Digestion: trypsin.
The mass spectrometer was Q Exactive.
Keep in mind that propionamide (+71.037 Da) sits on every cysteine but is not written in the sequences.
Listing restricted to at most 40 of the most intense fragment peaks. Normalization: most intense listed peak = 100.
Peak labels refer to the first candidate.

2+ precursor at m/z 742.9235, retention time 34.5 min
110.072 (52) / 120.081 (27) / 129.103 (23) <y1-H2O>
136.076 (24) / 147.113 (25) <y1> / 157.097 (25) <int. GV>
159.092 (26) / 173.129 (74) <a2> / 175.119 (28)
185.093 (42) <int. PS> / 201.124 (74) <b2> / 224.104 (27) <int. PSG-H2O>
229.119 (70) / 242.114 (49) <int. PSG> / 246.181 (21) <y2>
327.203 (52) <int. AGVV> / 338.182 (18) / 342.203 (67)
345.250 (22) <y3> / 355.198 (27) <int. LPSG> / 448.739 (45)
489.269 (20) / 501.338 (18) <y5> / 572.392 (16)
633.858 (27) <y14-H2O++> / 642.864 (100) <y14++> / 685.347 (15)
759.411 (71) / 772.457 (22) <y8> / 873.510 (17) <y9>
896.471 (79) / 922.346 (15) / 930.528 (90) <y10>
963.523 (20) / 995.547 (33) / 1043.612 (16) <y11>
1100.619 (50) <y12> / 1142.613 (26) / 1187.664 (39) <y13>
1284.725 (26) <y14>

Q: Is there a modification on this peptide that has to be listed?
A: No reportable modification.

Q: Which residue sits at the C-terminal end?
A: K, that is, lysine.

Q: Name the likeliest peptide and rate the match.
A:
* SLPSGLGTEAAGVVVK (almost certain, 99%)

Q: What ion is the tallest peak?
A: m/z 642.864 represents y14++, namely the last 14 residues (PSGLGTEAAGVVVK), charge 2+.